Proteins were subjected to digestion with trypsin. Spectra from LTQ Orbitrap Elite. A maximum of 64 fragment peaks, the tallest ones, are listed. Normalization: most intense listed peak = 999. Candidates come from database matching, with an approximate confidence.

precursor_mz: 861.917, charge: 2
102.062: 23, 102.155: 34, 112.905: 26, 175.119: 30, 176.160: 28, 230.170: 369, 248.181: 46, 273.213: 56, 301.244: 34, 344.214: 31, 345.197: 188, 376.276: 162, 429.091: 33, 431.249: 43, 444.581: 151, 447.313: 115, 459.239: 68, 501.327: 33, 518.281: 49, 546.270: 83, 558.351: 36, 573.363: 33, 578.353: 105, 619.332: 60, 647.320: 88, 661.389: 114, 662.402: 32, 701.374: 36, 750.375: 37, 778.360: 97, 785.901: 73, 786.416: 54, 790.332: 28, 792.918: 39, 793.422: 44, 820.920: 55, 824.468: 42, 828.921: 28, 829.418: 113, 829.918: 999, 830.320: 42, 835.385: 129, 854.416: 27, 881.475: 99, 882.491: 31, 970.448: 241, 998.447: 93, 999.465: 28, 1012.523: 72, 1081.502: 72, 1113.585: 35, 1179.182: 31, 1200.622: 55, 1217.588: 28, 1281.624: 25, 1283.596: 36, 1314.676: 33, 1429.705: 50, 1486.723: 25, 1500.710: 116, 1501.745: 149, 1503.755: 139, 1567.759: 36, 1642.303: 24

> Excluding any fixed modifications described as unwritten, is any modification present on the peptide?
Yes. Modification list: a TMT 6/10/11-plex tag on the N-terminus, oxidation on M8 and a TMT 6/10/11-plex tag on K11.

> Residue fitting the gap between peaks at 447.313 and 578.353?
The peaks are 131.040 apart, matching methionine (M) with residue mass 131.040.

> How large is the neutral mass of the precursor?
Using (m/z − 1.00728) × 2, the mass is 1721.819 Da.

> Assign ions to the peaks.
376.276 (y1), 447.313 (y2), 578.353 (y3), 345.197 (b1), 459.239 (b2), 546.270 (b3), 647.320 (b4), 778.360 (b5), 835.385 (b6), 998.447 (b7), 661.389 (y4-64), 881.475 (y6-64), 431.249 (a2), 518.281 (a3), 970.448 (a7), 829.918 (precursor-64^2+), 230.170 (cleaved tag)

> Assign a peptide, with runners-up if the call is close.
  [TMT6plex]-DNSTMGYM[Oxidation]MAK[TMT6plex] (98%)

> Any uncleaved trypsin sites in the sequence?
Missed cleavages: none.

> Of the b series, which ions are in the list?
b1, b2, b3, b4, b5, b6 and b7.